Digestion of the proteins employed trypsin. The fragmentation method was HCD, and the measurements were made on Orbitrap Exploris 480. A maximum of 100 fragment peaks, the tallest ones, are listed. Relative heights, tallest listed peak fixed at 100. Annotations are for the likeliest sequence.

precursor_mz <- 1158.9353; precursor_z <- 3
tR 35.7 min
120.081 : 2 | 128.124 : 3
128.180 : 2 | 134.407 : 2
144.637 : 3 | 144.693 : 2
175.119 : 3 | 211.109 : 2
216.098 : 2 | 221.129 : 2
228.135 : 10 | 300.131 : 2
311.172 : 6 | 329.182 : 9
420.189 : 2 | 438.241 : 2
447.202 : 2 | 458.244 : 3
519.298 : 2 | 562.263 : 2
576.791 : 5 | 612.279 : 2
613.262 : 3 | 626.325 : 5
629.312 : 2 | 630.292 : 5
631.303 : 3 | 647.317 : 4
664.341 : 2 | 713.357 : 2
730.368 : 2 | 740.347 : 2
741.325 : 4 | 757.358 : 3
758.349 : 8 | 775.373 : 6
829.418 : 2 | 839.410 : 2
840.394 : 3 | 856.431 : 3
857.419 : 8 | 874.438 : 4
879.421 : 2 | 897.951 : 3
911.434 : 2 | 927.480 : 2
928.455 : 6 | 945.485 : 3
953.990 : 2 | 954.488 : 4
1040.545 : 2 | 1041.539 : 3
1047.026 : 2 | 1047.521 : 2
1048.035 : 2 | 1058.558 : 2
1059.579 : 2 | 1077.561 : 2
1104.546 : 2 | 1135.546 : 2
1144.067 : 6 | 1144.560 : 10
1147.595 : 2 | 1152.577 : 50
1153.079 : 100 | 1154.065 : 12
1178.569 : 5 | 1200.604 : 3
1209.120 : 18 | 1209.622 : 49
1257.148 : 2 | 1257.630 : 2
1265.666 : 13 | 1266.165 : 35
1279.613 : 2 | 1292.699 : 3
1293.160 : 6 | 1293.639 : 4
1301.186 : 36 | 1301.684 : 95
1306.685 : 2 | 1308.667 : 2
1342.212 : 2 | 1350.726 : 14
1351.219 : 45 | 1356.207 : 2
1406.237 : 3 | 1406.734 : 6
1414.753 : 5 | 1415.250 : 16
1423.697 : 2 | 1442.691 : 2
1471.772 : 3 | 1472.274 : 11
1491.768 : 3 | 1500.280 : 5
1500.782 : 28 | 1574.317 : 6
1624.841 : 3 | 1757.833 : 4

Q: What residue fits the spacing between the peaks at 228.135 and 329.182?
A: Measured gap 101.047 versus residue mass 101.048: a match to threonine (T).

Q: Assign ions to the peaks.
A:
  175.119 y1 +R
  519.298 y4 +STR
  438.241 y7(2+) +NIE
  1152.577 y9 +NY
  576.791 y9(2+)
  626.325 y10(2+) +V
  953.990 y16(2+)
  1047.026 y18(2+) +GE
  1209.120 y21(2+) +IPN
  1265.666 y22(2+) +I
  1301.186 y23(2+) +A
  1350.726 y24(2+) +V
  1414.753 y25(2+) +Q
  1471.772 y26(2+) +N
  1500.280 y27(2+) +G
  228.135 b2 +LN
  329.182 b3 +T
  647.317 b6 +FGN
  775.373 b7 +Q
  874.438 b8 +V
  945.485 b9 +A
  1058.558 b10 +I
  1135.546 y9-NH3
  1144.067 y20-NH3(2+)
  1200.604 y21-NH3(2+)
  1257.148 y22-NH3(2+)
  1342.212 y24-NH3(2+)
  1406.237 y25-NH3(2+)
  1491.768 y27-NH3(2+)
  211.109 b2-NH3
  311.172 b3-H2O
  458.244 b4-H2O
  629.312 b6-H2O
  630.292 b6-NH3
  757.358 b7-H2O
  758.349 b7-NH3
  856.431 b8-H2O
  857.419 b8-NH3
  927.480 b9-H2O
  928.455 b9-NH3
  1040.545 b10-H2O
  1041.539 b10-NH3
  300.131 int(GNQ)
  420.189 int(NTFG)
  447.202 int(FGNQ)
  120.081 imm(F)
  954.488 y16(2+)+i
  1047.521 y18(2+)+i
  1144.560 y20-NH3(2+)+i
  1209.622 y21(2+)+i
  1266.165 y22(2+)+i
  1301.684 y23(2+)+i
  1406.734 y25-NH3(2+)+i
  1472.274 y26(2+)+i

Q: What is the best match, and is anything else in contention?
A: LNTFGNQVAIIPNGELSNNNIVNYNIESTRR
ID confidence: high, 99%
Not ruled out: none

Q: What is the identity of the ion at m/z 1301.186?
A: The ion y23(2+) accounts for m/z 1301.186: the last 23 residues (AIIPNGELSNNNIVNYNIESTRR), charge 2+.

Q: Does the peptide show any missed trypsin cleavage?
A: The chain stayed uncut after R30, which makes 1.

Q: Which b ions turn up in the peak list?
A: b2, b3, b6, b7, b8, b9 and b10.

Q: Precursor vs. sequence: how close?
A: Calculated m/z 1158.9290 implies an error of +5.4 ppm.